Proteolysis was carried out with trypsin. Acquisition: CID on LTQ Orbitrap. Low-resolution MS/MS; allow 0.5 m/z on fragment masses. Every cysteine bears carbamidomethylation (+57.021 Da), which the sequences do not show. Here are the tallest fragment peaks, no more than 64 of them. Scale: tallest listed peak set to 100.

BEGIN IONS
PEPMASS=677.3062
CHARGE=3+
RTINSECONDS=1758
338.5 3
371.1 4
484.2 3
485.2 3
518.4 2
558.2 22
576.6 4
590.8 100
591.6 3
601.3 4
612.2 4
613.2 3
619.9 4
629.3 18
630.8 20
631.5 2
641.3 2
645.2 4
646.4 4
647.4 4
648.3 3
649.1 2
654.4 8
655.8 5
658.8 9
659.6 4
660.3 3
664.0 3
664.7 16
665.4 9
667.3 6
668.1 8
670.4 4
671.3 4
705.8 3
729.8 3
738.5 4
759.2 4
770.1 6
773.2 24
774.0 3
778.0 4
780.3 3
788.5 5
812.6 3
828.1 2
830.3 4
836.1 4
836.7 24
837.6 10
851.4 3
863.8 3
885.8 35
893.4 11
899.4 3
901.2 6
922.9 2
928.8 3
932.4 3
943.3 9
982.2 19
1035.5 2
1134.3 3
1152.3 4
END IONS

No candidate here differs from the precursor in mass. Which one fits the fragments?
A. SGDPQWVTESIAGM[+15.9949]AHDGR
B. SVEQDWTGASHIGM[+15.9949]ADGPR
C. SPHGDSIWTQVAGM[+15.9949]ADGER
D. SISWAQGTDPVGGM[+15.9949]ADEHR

A: SGDPQWVTESIAGM[+15.9949]AHDGR. How many b and y ions does each candidate match? 12 for A, 4 for B, 3 for C and 2 for D.

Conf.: 0.99
Ions assigned:
y4	484.2
y7 +GM[+15.9949]A	759.2
y8 +A	830.3
y12++	630.8
y14++ +WV	773.2
y16++ +PQ	885.8
y16+++	590.8
y17+++ +D	629.3
b5	485.2
b13++	664.7
y9 or y17++	943.3